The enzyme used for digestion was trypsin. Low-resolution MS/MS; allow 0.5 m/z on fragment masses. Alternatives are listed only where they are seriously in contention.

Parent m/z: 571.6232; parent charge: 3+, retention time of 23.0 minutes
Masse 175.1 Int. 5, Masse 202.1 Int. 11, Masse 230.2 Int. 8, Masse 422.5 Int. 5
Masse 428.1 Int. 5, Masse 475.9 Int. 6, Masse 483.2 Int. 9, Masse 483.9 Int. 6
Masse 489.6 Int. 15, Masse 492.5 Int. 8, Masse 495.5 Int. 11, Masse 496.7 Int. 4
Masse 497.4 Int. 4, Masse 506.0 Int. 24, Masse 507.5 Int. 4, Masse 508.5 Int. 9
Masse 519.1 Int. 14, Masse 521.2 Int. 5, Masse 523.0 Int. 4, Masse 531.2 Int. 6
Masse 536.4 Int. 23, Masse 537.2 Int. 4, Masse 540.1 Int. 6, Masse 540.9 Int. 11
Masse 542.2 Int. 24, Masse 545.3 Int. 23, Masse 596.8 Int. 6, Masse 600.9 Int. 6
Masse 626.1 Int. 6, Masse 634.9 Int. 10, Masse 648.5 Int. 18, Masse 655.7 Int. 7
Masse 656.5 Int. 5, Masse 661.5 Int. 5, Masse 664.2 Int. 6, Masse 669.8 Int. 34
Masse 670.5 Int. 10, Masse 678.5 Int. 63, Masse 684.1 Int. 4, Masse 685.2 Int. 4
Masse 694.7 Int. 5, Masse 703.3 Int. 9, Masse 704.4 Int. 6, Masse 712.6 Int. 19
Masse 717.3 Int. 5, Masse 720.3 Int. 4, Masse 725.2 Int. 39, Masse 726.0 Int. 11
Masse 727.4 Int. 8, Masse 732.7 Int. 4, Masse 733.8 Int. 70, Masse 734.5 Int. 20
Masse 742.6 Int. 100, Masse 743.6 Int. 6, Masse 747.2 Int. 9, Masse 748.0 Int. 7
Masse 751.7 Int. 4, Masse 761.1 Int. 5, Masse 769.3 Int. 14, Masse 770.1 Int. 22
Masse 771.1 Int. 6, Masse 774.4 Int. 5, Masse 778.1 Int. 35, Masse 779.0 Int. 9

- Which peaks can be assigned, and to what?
  175.1 = y1, 202.1 = a2, 230.2 = b2, 428.1 = b4-NH3, 495.5 = y11³⁺, 506.0 = y7²⁺, 519.1 = y12³⁺, 634.9 = y9²⁺, 678.5 = y10²⁺, 703.3 = b6, 742.6 = y11²⁺, 770.1 = b12²⁺, 778.1 = y12²⁺

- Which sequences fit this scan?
  [Carbamidomethyl]-TAQSEETRVWHRR
Estimated confidence: 85%